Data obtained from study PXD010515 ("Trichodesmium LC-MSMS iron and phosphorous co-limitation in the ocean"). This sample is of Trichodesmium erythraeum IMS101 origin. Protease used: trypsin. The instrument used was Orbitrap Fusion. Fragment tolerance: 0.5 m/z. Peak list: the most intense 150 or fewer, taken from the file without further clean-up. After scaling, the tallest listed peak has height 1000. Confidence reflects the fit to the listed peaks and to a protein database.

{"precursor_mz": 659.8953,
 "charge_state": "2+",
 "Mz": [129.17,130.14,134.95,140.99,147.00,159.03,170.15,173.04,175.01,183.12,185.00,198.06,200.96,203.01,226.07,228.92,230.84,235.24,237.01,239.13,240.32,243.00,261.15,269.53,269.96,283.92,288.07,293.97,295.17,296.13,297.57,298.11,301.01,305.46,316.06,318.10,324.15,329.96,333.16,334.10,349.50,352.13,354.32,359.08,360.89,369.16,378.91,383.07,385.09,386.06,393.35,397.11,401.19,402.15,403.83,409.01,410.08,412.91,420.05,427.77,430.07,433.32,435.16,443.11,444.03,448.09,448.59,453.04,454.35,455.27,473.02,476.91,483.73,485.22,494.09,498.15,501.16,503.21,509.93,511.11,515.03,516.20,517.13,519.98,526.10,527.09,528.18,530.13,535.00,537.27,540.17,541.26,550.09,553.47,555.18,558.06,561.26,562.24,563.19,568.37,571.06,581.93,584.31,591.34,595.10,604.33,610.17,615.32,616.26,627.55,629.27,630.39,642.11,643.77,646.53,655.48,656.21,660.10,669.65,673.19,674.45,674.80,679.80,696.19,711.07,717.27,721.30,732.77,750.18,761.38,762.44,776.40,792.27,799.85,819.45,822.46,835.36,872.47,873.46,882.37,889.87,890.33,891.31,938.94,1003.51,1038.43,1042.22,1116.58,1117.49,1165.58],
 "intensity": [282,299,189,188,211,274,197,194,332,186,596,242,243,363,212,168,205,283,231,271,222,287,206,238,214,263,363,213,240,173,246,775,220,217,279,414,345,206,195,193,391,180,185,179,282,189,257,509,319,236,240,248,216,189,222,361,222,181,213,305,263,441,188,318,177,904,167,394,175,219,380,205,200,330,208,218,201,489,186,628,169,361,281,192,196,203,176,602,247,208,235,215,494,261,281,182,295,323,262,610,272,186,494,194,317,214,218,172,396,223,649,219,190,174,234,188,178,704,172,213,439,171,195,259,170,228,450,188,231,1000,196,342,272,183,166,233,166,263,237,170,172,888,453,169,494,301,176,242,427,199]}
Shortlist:
- TTLLESLLSITK (confidence 99%)
Modifications: none; Calculated monoisotopic mass: 1317.7755 Da; Intensity explained: 19%; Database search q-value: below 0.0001; Source protein: Small GTP-binding protein (Tery_2771, Q110X0); Protein positions: 23-34; Observed mass: 1317.776 Da
Fragment annotation: y1 +K 147.00, y4 +SIT 448.09, y5 +L 561.26, y6 +L 674.45, y7 +S 761.38, y8 +E 890.33, y9 +L 1003.51, y10 +L 1116.58, b2 +TT 203.01, b3 +L 316.06, b2-H2O 185.00, b3-H2O 298.11, b5-H2O 540.17, a2 175.01, a3 288.07, a4 401.19, y7 isotope 762.44, y8 isotope 891.31